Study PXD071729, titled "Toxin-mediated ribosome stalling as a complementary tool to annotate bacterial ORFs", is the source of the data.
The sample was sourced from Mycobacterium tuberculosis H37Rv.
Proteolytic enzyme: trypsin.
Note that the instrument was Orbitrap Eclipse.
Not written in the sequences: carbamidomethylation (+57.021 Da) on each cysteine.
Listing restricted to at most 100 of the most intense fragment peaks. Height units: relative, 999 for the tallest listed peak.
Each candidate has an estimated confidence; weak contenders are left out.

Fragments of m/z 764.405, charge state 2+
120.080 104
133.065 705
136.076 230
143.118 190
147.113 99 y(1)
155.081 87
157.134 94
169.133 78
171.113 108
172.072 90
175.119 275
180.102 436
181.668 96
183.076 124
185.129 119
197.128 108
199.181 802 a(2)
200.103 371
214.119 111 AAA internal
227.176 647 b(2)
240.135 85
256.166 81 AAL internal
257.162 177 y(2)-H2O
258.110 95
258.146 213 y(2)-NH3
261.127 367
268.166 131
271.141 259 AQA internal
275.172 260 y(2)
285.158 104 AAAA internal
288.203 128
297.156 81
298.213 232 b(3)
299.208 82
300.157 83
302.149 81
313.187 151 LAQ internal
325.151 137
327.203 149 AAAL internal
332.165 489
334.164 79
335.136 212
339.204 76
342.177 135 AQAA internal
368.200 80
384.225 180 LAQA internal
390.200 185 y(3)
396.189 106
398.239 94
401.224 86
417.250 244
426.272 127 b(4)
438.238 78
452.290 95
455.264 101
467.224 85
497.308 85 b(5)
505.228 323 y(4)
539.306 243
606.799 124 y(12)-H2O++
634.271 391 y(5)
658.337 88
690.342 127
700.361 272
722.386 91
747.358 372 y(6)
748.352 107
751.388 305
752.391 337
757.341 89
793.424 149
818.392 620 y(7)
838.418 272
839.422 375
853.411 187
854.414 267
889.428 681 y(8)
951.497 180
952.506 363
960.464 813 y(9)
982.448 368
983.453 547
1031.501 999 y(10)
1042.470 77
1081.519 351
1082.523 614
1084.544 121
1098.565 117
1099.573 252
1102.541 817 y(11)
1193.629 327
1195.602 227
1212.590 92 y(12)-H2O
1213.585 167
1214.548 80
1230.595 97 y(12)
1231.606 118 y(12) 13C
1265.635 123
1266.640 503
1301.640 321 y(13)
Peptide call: LLAQAAAAALEDDQK (very strong, 99%)
Modifications: none
Elemental formula: C65H110N18O24
Calculated monoisotopic mass: 1526.7940 Da
Backbone bonds with an ion: 13 of 14
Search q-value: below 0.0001
From protein: Possible secreted protein (Rv0394c, P95202)
Protein positions: 90-104
Taxon: Mycobacterium tuberculosis
Measured neutral mass: 1526.795 Da
Stretches of unproven order: none
Probably co-isolated: LM[Oxidation]ALVEYSADEIR/2 at m/z 763.38, with y(1) 175.12, b(2) 261.13, y(2) 288.20, b(3) 332.17, y(6) 690.34, y(7) 853.41, y(8) 982.45, y(9) 1081.52, y(11) 1265.64